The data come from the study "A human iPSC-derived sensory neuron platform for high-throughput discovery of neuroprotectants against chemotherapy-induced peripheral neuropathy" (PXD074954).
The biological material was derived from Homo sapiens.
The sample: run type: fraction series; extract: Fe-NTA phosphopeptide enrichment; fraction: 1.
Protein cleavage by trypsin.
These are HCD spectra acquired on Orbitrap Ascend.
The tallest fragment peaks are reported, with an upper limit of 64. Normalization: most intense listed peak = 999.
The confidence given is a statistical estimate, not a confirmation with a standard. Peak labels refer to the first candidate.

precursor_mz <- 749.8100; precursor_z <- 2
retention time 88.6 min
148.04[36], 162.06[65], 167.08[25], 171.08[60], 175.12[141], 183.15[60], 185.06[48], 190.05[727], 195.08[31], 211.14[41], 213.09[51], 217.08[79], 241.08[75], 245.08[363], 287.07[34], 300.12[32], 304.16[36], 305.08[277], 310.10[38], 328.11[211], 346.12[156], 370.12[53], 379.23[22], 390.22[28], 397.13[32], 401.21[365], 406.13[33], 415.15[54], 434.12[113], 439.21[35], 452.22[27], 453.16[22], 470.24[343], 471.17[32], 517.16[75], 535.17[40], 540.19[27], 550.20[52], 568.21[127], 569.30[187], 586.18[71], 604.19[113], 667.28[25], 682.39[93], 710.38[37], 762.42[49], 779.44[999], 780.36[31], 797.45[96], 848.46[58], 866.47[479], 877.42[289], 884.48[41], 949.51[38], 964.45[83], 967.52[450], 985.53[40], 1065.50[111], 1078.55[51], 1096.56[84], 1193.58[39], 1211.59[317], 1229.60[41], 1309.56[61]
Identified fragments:
779.44,y7-H3PO4
190.05,b1
866.47,y8-H3PO4
967.52,y9-H3PO4
401.21,y3
245.08,internal DE
470.24,y4-H3PO4
1211.59,y11-H3PO4
877.42,y7
305.08,b2
328.11,internal DET-H2O
569.30,y5-H3PO4
346.12,internal DET
175.12,y1
568.21,y4
434.12,b3
604.19,b5-H2O
1065.50,y9
682.39,y6-H3PO4
1096.56,y10-H3PO4
964.45,y8
217.08,internal DE-CO
241.08,b2-CH4SO
517.16,b4-H2O
162.06,a1
1309.56,y11
183.15,internal PL-CO
370.12,b3-CH4SO
550.20,y4-H2O
211.14,internal PL
535.17,b4
304.16,y2
439.21,y7^2
287.07,b2-H2O
406.13,a3
471.17,b4-CH4SO
780.36,y6
390.22,y7-H3PO4^2
667.28,y5
Suggested sequence: [Acetyl]-M[Oxidation]DETSPLVS[Phospho]PER
Estimated confidence: 99%
PTMs: acetylation on the N-terminus, oxidation on M1 and phosphorylation on S9; Calculated monoisotopic mass: 1497.6058 Da; Matched intensity: 87%; Bond coverage: 11 of 11; Organism: Homo sapiens; Order taken from the database: none